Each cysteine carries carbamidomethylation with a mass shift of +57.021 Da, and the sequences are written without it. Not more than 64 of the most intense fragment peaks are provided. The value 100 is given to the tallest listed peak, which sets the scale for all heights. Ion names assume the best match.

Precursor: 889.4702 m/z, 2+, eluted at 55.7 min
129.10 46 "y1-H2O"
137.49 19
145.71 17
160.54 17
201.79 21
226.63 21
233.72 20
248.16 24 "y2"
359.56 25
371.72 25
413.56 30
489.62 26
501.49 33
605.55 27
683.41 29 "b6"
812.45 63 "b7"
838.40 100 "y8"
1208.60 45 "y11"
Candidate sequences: {"KAQEILEKPDAGSYTK": "very likely"}
Modifications: none | Calculated mass: 1776.9258 Da | Share of listed intensity explained: 52% | Backbone bonds with an ion: 5 of 15 | Source protein: Fructose-1,6-bisphosphatase class 1 (fbp, O25936) | Measured neutral mass: 1776.926 Da | Order taken from the database: K1-I5, P9-Y14, T15-K16

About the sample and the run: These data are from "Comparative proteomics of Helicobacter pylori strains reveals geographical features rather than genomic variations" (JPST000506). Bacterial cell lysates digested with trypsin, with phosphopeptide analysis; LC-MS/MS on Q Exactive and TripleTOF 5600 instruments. The sample: organism: Helicobacter pylori. Proteins were proteolysed with trypsin.